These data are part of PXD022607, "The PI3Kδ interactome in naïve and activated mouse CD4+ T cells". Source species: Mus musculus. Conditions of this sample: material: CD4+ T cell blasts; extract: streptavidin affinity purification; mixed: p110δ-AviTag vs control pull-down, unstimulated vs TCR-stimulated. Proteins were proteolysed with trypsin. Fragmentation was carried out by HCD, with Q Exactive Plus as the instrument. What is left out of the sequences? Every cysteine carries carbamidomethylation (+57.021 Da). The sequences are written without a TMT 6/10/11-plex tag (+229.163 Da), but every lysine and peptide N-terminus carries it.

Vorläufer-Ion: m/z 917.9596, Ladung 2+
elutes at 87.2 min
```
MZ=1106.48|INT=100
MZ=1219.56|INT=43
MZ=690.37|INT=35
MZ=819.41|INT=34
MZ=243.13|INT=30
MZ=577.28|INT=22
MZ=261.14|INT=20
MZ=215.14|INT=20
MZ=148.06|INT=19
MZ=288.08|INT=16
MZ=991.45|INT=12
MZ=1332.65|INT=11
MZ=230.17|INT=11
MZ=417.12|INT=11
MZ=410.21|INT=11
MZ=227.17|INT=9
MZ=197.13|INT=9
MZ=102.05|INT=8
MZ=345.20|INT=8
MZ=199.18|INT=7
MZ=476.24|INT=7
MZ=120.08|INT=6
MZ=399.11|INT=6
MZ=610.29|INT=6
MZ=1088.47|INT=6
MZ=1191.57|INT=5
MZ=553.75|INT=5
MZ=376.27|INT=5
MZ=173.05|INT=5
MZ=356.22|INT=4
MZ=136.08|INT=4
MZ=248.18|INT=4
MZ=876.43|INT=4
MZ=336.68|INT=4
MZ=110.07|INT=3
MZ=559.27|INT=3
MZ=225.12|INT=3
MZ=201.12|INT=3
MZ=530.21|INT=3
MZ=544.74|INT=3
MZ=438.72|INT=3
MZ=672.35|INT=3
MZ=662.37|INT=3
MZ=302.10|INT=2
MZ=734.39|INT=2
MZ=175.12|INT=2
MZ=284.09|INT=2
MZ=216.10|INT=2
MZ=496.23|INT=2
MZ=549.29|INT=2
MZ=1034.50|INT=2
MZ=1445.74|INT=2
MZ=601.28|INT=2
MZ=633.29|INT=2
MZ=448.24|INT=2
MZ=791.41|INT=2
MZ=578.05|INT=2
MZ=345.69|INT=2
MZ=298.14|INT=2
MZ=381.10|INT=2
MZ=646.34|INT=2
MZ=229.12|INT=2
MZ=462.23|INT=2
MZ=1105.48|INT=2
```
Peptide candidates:
1) DMTLEGDDLILEIE, 99%
Modified residues: only the fixed ones; Molecular formula: C76[13C]4H132N15[15N]O30S; Cleavages seen: 13 of 13; Neutral mass: 1833.905 Da; Residues the ladder does not order: none
Fragment ions:
- 148.06: y1
- 261.14: y2
- 345.20: b1
- 476.24: b2
- 577.28: b3
- 690.37: b4
- 819.41: b5
- 876.43: b6
- 991.45: b7
- 1106.48: b8
- 1219.56: b9
- 1332.65: b10
- 1445.74: b11
- 243.13: y2-18
- 559.27: b3-18
- 672.35: b4-18
- 1088.47: b8-18
- 448.24: a2
- 549.29: a3
- 662.37: a4
- 791.41: a5
- 1191.57: a9
- 173.05: int(GD)
- 197.13: int(TL-18)
- 199.18: int(LI-28)
- 201.12: int(DL-28)
- 215.14: int(TL)
- 227.17: int(LI)
- 229.12: int(DL)
- 284.09: int(EGD-18)
- 288.08: int(GDD)
- 302.10: int(EGD)
- 356.22: int(ILE)
- 417.12: int(EGDD)
- 102.05: imm E
- 230.17: whole tag